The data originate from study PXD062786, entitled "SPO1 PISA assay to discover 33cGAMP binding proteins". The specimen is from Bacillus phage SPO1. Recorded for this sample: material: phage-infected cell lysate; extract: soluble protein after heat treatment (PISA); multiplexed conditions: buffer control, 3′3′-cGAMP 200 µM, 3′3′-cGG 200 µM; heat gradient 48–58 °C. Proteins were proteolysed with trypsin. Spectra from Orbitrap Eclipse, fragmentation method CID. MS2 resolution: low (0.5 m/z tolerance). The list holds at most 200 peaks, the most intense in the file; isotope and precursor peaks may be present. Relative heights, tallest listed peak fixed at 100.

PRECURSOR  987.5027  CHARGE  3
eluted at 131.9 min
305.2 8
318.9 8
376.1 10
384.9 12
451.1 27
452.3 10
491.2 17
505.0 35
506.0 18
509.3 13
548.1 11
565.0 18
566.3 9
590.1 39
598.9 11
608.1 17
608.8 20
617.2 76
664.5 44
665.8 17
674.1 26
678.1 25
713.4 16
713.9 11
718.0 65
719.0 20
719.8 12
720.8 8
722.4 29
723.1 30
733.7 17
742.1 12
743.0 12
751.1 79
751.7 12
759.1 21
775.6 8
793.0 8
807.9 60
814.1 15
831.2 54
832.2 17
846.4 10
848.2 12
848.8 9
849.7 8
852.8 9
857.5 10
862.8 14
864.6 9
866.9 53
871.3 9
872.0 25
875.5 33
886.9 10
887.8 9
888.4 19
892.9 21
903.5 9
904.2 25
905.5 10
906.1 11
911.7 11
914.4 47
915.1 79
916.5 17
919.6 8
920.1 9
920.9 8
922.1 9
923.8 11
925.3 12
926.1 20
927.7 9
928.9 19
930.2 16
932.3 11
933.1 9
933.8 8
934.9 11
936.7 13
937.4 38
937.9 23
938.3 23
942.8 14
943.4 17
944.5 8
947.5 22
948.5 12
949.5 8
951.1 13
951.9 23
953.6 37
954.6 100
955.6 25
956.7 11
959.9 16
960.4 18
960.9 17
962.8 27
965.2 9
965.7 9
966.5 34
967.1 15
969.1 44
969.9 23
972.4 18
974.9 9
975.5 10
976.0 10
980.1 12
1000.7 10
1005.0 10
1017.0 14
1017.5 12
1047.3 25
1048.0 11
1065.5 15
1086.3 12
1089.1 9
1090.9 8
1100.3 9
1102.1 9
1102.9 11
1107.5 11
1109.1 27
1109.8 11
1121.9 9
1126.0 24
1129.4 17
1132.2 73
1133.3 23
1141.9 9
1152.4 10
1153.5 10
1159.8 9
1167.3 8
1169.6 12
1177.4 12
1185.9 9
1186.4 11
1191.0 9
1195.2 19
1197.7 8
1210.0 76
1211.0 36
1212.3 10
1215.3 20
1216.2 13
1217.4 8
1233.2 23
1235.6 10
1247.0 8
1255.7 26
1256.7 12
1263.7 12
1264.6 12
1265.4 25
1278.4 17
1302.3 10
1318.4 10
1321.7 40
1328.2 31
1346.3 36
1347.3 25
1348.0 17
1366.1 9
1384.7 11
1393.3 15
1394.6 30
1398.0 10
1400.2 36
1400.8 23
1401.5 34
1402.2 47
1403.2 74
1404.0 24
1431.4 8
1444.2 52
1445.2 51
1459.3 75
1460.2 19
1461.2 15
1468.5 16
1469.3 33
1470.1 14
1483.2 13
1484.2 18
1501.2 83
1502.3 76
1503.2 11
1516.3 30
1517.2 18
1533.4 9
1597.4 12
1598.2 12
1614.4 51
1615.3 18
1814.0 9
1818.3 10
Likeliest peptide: [TMTpro]-GEVQIGEDTIIGPHTEIM[Dioxidation]NSAIGSR [80%]
Peak annotations: 318.9 y3+; 590.1 y6+ or b3+; 674.1 y12++; 718.0 b4+; 719.0 b4+ 13C; 751.1 y14++; 807.9 y15++; 831.2 b5+; 832.2 b5+ 13C; 875.5 b14++; 915.1 y17++; 926.1 b15++; 972.4 y18++; 980.1 y9+; 1047.3 b17++; 1109.1 y10+; 1121.9 y21++; 1132.2 b8+; 1133.3 b8+ 13C; 1185.9 y22++ or b19++; 1215.3 b9-H2O+; 1216.2 b9-H2O+ 13C; 1233.2 b9+; 1321.7 b22++; 1346.3 b10+; 1431.4 a11+; 1459.3 b11+; 1460.2 b11+ 13C; 1501.2 y14+; 1502.3 y14+ 13C; 1516.3 b12+; 1517.2 b12+ 13C; 1614.4 y15+; 1615.3 y15+ 13C